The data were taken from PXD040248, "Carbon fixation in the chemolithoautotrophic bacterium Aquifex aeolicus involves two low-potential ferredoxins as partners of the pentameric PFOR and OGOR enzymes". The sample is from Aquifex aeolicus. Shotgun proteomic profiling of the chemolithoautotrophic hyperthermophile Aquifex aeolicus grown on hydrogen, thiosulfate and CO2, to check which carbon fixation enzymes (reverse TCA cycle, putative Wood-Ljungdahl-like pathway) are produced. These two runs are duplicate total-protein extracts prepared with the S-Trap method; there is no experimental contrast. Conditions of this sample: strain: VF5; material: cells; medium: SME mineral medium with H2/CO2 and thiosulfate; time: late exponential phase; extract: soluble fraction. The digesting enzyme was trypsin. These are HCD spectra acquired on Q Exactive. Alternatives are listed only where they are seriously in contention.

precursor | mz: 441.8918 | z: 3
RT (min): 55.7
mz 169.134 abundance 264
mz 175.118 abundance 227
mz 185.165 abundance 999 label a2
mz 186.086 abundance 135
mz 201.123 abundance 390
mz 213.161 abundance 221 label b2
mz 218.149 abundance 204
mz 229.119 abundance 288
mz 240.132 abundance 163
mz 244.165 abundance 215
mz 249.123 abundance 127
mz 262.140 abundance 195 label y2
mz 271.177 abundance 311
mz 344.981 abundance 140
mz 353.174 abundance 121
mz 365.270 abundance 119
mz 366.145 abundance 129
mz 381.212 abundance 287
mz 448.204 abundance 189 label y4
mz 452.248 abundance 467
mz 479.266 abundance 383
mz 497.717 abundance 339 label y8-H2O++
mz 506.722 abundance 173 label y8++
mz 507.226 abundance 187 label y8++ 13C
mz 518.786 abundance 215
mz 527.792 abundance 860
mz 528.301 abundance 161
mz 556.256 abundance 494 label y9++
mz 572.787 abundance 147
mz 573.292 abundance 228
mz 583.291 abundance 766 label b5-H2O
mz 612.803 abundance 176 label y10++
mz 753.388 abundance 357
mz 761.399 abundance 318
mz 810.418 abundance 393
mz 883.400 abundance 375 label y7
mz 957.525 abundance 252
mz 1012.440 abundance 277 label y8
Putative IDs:
- VLVEC(+57.02)FKGEDK | 0.99
Calculated mass: 1322.6540 Da; Error: -0.4 ppm; Explained intensity: 39%; Cleavages seen: 6 of 10; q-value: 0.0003; From protein: Methylthioribose-1-phosphate isomerase (mtnA, O67879); Protein's organism: Aquifex aeolicus